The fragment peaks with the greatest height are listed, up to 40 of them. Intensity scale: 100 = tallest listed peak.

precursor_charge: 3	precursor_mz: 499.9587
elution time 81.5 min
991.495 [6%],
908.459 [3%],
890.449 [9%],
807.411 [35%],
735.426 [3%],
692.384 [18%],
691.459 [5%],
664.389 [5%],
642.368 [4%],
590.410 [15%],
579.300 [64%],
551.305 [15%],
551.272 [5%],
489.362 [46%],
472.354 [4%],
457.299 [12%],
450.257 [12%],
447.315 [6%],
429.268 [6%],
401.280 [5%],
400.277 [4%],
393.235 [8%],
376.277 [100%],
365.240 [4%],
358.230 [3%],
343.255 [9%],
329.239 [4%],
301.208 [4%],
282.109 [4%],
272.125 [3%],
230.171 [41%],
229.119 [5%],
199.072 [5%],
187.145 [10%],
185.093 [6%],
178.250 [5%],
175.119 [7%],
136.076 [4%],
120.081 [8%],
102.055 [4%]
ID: (+229.16)-YGELDTTIK(+229.16) (very strong, 99%)
Modified residues: a TMT 6/10/11-plex tag on the N-terminus and a TMT 6/10/11-plex tag on K9; Theoretical neutral mass: 1496.8492 Da; Residues whose order the peaks leave open: none
Annotated peaks: [(376.277, "y1+ +K(+229.16)"), (489.362, "y2+ +I"), (590.410, "y3+ +T"), (691.459, "y4+ +T"), (393.235, "b1+ +(+229.16)-Y"), (450.257, "b2+ +G"), (579.300, "b3+ +E"), (692.384, "b4+ +L"), (807.411, "b5+ +D"), (908.459, "b6+ +T"), (890.449, "b6-H2O+"), (991.495, "b7-H2O+"), (365.240, "a1+"), (551.305, "a3+"), (664.389, "a4+"), (229.119, "internal-LD"), (102.055, "imm E"), (136.076, "imm Y"), (230.171, "tag ion")]

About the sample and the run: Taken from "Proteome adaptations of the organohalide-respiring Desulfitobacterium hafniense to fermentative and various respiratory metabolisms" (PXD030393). Species: Desulfitobacterium hafniense DCB-2. Sample conditions: strain: DCB-2; material: cells; extract: OFF-Gel peptide fraction; fraction: 01. Peptides were produced with trypsin as the protease. Spectra were recorded on Orbitrap Fusion Lumos using HCD fragmentation.